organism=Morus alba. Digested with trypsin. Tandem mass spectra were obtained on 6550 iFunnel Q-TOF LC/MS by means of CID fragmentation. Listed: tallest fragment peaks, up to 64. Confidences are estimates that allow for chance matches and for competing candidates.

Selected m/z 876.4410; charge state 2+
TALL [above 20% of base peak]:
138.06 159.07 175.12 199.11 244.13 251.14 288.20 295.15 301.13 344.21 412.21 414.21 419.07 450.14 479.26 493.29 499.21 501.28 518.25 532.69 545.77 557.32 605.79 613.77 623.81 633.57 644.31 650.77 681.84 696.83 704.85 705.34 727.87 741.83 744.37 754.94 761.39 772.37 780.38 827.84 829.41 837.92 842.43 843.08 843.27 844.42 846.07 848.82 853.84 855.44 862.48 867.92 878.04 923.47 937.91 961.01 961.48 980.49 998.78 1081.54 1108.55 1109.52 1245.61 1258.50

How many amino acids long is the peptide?
16 amino acid residues.

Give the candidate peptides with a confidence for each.
VMLYHQGCFAGGTVLR
Confidence: firm

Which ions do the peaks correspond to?
y1+ 175.12, y2+ 288.20, y9+ 923.47, y10+ 980.49, y11+ 1108.55, y12+ 1245.61, y13++ 704.85, y14++ 761.39, b3+ 344.21, b5+ 644.31, b6+ 772.37, b7+ 829.41, y11-H2O++ 545.77, b15-H2O++ 780.38, parent-NH3++ 867.92, int LYH 414.21

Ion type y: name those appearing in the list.
y1, y2, y9, y10, y11, y12, y13 and y14.

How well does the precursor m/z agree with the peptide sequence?
+1.6 ppm, based on a calculated m/z of 876.4396.